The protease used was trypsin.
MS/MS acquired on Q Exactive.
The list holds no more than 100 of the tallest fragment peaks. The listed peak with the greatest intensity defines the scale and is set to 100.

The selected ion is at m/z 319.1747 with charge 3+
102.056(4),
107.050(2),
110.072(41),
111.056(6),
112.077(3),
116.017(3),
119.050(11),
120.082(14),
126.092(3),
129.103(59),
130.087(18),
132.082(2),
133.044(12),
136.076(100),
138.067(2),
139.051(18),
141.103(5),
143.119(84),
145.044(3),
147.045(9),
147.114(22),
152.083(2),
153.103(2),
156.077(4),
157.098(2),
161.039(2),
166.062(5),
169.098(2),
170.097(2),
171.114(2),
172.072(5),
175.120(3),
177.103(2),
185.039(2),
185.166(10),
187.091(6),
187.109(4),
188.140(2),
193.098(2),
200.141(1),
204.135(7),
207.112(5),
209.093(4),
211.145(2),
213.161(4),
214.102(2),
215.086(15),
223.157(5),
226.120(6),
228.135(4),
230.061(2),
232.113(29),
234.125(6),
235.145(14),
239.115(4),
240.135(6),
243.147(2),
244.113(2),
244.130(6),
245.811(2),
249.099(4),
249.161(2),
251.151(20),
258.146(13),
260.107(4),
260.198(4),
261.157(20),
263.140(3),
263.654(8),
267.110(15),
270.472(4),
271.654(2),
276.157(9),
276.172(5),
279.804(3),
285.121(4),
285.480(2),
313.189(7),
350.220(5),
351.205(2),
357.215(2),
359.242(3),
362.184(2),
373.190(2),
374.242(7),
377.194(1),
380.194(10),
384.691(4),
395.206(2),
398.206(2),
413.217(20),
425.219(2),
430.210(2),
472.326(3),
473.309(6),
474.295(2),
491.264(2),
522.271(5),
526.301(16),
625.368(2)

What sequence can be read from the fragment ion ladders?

Charge 3+ and m/z 319.1747 put the neutral mass of the precursor at 954.502 Da.

y-ion series, C-terminus onward, starting at 19.018 (water plus a proton):
y1 147.114: +128.096 = K
y2 276.157: +129.043 = E
y3 413.217: +137.060 = H
y4 526.301: +113.084 = L/I
y5 625.368: +99.067 = V
Subtracting the last y ion from MH+: 330.14 = unidentified residues

b series (read from the N-terminus; start 1.007, a proton):
b1 171.114: +170.107 = L/I with the terminal +57.02
b3 430.210: +259.096 = tentatively C(+57.02) + V, or M + Q, order unknown

b 171.114 plus y 625.368 differs from the neutral mass plus two protons by 160.03 = C(+57.02)

The spectrum is assigned to [Carbamidomethyl]-LC[Carbamidomethyl]VLHEK, calculated mass 954.496 Da. The steps do not tell L from I, so the letters chosen there are not shown by the ladders.

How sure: 0.90
Peak assignments: a1 = 143.119, y1-18 = 129.103, imm H = 110.072, y1 = 147.114, y3 = 413.217, y1-17 = 130.087, y4 = 526.301, y2-18 = 258.146, imm C(cam) = 133.044, int(LHE) = 380.194, y2 = 276.157, y4^2+ = 263.654, y5^2+ = 313.189, y3^2+ = 207.112, int(VLH) = 350.220, y6-17^2+ = 384.691, imm E = 102.056, y3-18 = 395.206, b3 = 430.210, y5 = 625.368, int(LHE-18) = 362.184, int(C[Carbamidomethyl]VL) = 373.190, b1 = 171.114